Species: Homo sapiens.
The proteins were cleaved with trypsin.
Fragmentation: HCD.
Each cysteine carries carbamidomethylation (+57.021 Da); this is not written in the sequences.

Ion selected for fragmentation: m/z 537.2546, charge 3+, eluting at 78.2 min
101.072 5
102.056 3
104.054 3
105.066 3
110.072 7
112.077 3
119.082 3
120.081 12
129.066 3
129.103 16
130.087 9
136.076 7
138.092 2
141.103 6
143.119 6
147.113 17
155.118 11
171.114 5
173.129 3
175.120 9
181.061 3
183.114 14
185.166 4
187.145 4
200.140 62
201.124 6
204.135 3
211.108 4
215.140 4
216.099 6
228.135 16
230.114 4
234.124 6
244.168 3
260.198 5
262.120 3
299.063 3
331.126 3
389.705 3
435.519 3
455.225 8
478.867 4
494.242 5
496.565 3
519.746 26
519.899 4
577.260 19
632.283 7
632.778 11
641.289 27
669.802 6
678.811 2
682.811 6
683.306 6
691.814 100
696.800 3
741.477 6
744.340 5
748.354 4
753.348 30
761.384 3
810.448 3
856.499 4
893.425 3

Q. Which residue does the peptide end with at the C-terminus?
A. Arginine (R)

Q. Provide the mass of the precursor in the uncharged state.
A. It comes to 1608.742 Da, via (m/z − 1.00728) × 3.

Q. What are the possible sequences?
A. {"NLTQDEMQRMSTR": "99%"}

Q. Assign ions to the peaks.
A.
ion	m/z
y(1)	175.120
y(4)	494.242
y(6)++	389.705
y(7)++	455.225
y(8)++	519.746
y(9)++	577.260
y(10)++	641.289
y(11)++	691.814
y(12)++	748.354
b(2)	228.135
y(10)-H2O++	632.283
y(10)-NH3++	632.778
y(11)-H2O++	682.811
b(2)-NH3	211.108
b(6)-H2O	683.306
a(2)	200.140
internal LT-CO	187.145
internal LT	215.140
internal TQ	230.114
immonium Q	101.072
immonium E	102.056
immonium M	104.054

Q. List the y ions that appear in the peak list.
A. y1, y4, y6, y7, y8, y9, y10, y11 and y12.